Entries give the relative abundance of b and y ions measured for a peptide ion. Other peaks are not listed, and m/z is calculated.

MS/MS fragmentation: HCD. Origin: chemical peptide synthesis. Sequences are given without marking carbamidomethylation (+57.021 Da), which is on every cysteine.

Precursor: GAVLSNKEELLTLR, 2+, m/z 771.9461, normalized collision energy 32
129.07 3 b2
175.12 20 y1
228.13 92 b3
288.20 7 y2
341.22 9 b4
389.25 16 y3
428.25 5 b5
501.30 7 y8^2+
502.33 12 y4
558.32 7 y9^2+
601.84 32 y10^2+
615.42 20 y5
658.38 36 y11^2+
707.92 18 y12^2+
743.44 4 y13^2+
744.46 33 y6
799.43 4 b8
873.50 62 y7
928.47 6 b9
1001.60 35 y8
1041.56 3 b10
1115.64 37 y9
1154.64 2 b11
1202.67 100 y10
1315.76 36 y11
1368.77 2 b13
1414.83 2 y12

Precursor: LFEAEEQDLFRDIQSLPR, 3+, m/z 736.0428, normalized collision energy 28
261.16 18 b2
390.20 5 b3
461.24 2 b4
472.29 1 y4
492.78 2 y8^2+
566.32 2 y9^2+
600.35 4 y5
622.86 5 y10^2+
680.37 5 y11^2+
713.43 2 y6
744.40 8 y12^2+
808.92 18 y13^2+
873.44 27 y14^2+
908.96 54 y15^2+
973.48 100 y16^2+
1047.02 20 y17^2+

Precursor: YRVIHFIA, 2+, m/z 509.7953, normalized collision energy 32
203.14 7 y2
320.17 2 b2
335.20 100 b5^2+
408.73 48 b6^2+
419.24 2 b3
465.27 7 b7^2+
487.27 2 y4
532.32 19 b4
669.38 92 b5
816.45 21 b6

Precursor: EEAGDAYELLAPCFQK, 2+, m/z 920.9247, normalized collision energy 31
147.11 2 y1
259.09 10 b2
275.17 5 y2
330.13 3 b3
387.15 1 b4
422.24 7 y3
502.18 2 b5
573.22 3 b6
582.27 7 y4
679.32 100 y5
736.28 2 b7
750.36 37 y6
863.44 10 y7
865.32 2 b8
976.53 10 y8
978.41 1 b9
1105.57 12 y9
1268.63 10 y10
1339.67 4 y11
1454.70 1 y12
1511.72 2 y13

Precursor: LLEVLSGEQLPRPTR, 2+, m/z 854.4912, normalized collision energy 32
175.12 47 y1
227.18 82 b2
276.17 3 y2
356.22 100 b3
373.22 54 y3
434.26 33 y7^2+
455.29 47 b4
498.78 5 y8^2+
527.29 8 y9^2+
568.37 11 b5
570.81 9 y10^2+
626.37 28 y5
627.35 23 y11^2+
655.40 5 b6
668.39 5 b12^2+
676.89 66 y12^2+
712.42 3 b7
739.46 8 y6
741.41 30 y13^2+
797.95 23 y14^2+
841.47 9 b8
867.52 22 y7
969.53 8 b9
996.56 4 y8
1053.58 16 y9
1082.61 6 b10
1140.61 27 y10
1253.70 15 y11
1335.76 27 b12
1352.76 5 y12
1533.86 12 b14